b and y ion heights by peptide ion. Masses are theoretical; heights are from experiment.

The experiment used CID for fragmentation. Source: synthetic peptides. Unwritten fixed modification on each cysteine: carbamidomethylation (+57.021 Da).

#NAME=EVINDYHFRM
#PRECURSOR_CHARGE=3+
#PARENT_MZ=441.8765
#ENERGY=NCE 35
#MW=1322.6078
#m/z,height,annotation
150.0583,1,y1
153.5834,1,y2++
227.1176,1,y3++
229.1183,1,b2
306.1594,1,y2
342.2024,1,b3
377.1787,6,y5++
434.6922,8,y6++
453.2278,1,y3
456.2453,1,b4
491.7136,100,y7++
548.2557,22,y8++
571.2722,1,b5
587.7856,1,b9++
590.2867,1,y4
597.7899,1,y9++
734.3356,1,b6
753.3501,1,y5

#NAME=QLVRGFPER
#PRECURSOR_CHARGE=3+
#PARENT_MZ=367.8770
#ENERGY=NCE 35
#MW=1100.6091
#m/z,height,annotation
175.1190,7,y1
201.1108,17,y3++
242.1499,3,b2
249.1634,2,b4++
303.1557,1,y5++
304.1616,4,y2
341.2183,1,b3
351.2083,6,b6++
381.2063,13,y6++
401.2143,100,y3
430.7405,26,y7++
464.2560,1,b8++
487.2825,6,y8++
497.3195,1,b4
548.2827,1,y4
554.3409,1,b5
605.3042,2,y5
701.4093,1,b6
798.4621,1,b7

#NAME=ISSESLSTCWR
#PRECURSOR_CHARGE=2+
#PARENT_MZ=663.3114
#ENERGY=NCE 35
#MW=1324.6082
#m/z,height,annotation
201.1234,2,b2
288.1554,2,b3
355.1580,2,y5++
361.1983,10,y2
417.1980,13,b4
455.2160,2,y7++
504.2300,11,b5
519.7373,1,y8++
521.2289,28,y3
563.2533,28,y9++
606.7693,23,y10++
617.3141,27,b6
622.2766,49,y4
704.3461,7,b7
709.3086,100,y5
805.3938,5,b8
822.3927,38,y6
909.4247,78,y7
965.4244,5,b9
1038.4673,12,y8
1125.4994,24,y9
1151.5038,7,b10
1212.5314,6,y10

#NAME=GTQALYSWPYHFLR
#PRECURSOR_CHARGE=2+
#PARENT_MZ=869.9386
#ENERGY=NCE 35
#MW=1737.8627
#m/z,height,annotation
287.1350,1,b3
288.2030,2,y2
358.1721,5,b4
435.2714,8,y3
471.2562,6,b5
509.7665,1,y7++
553.2825,1,y8++
572.3303,12,y4
634.3195,7,b6
634.8142,7,y9++
691.3562,5,y10++
721.3515,5,b7
726.3408,10,b12++
726.8748,10,y11++
735.3937,4,y5
782.8828,5,b13++
790.9041,7,y12++
832.4464,100,y6
841.4279,3,y13++
907.4308,6,b8
1004.4836,1,b9
1018.5258,38,y7
1105.5577,56,y8
1167.5470,2,b10
1268.6211,51,y9
1304.6058,7,b11
1381.7052,9,y10
1451.6743,4,b12
1452.7423,7,y11
1564.7583,5,b13
1580.8009,1,y12

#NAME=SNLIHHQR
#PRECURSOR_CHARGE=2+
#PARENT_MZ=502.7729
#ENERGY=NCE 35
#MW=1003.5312
#m/z,height,annotation
175.1190,12,y1
202.0822,34,b2
283.1583,1,b5++
289.1513,13,y4++
303.1775,35,y2
315.1663,52,b3
345.6934,12,y5++
351.6877,1,b6++
402.2354,55,y6++
415.7170,2,b7++
428.2504,11,b4
440.2365,57,y3
459.2568,9,y7++
565.3093,20,b5
577.2953,100,y4
690.3794,39,y5
702.3682,25,b6
803.4635,8,y6
830.4268,14,b7

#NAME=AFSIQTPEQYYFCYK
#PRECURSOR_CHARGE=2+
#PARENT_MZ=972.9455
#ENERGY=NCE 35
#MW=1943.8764
#m/z,height,annotation
306.1448,2,b3
310.1761,3,y2
419.2289,2,b4
470.2068,10,y3
536.2338,1,y7++
547.2875,7,b5
600.7551,1,y8++
617.2752,13,y4
648.3351,12,b6
649.2816,3,y9++
699.8054,1,y10++
763.8347,4,y11++
780.3385,12,y5
820.3767,4,y12++
863.8927,6,y13++
874.4305,3,b8
937.4269,8,y14++
943.4019,10,y6
1002.4891,3,b9
1071.4604,5,y7
1165.5524,3,b10
1200.5031,1,y8
1297.5558,100,y9
1328.6157,6,b11
1398.6035,48,y10
1475.6842,5,b12
1526.6620,17,y11
1635.7148,1,b13
1726.7781,1,y13
1798.7781,2,b14

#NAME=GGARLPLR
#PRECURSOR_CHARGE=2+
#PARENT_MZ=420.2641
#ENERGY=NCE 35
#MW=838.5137
#m/z,height,annotation
175.1190,68,y1
186.0873,5,b3
228.1399,2,b5++
249.6736,1,y4++
276.6663,13,b6++
288.2030,3,y2
327.7241,4,y5++
333.2083,3,b7++
342.1884,25,b4
363.2427,5,y6++
385.2558,65,y3
391.7534,3,y7++
455.2725,18,b5
498.3398,52,y4
552.3253,3,b6
654.4410,1,y5
665.4093,100,b7
725.4781,1,y6
782.4995,1,y7